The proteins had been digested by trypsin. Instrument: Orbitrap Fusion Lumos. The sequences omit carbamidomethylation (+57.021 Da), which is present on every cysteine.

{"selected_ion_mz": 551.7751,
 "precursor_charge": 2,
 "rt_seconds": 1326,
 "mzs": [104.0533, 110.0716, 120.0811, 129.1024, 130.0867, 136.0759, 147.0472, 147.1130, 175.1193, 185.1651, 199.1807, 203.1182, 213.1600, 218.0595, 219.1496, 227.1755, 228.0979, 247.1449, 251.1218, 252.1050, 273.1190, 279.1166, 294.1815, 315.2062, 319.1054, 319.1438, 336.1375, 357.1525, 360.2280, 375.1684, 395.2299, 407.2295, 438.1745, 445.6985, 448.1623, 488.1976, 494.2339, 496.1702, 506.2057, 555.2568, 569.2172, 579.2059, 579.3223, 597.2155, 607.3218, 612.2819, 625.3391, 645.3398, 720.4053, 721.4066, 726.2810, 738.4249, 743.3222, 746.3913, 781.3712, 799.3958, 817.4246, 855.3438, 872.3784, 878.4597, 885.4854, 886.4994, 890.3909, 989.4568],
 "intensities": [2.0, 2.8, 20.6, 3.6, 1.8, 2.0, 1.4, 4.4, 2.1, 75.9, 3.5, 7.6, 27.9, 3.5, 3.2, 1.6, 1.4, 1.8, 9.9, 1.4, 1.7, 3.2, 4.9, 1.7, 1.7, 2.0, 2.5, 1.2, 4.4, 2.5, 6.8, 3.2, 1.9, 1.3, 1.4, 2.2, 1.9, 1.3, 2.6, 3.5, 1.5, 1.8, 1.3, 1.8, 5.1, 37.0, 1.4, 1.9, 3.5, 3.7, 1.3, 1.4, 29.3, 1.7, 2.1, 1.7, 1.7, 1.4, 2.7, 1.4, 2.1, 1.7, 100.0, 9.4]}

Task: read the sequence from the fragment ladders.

For precursor m/z 551.7751 and charge 2+: neutral mass 1101.536 Da.

The y series is read from the C-terminus and starts from water plus a proton (19.018):
y1 147.1130: +128.0952 = K
y2 294.1815: +147.0685 = F
y3 395.2299: +101.0484 = T
y4 555.2568: +160.0269 = C(+57.02)
y5 612.2819: +57.0251 = G
y6 743.3222: +131.0403 = M
y7 890.3909: +147.0687 = F
y8 989.4568: +99.0659 = V
End of the y ladder to MH+: 113.09 = L/I

From the N-terminus, the b series, with one proton (1.007) as its origin:
b2 213.1600: +212.1527 = perhaps L/I + V (order unknown)
b3 360.2280: +147.0680 = F

Result: LVFMGCTFK, 1101.535 Da (calculated). The ladders do not distinguish L from I.

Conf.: firm
Matched peaks:
ion	m/z
Imm-M	104.05
Imm-F	120.08
y1-H2O	129.10
y1-NH3	130.09
y1	147.11
a2	185.17
b2	213.16
int(GC)	218.06
int(VF-CO)	219.15
int(VF)	247.14
int(FM-CO)	251.12
int(FM)	279.12
y2	294.18
int(GCT)	319.11
int(FMG)	336.14
b3	360.23
y3	395.23
y7++	445.70
int(FMGC)	496.17
y4	555.26
y5	612.28
y6	743.32
y7-H2O	872.38
y7	890.39
y8	989.46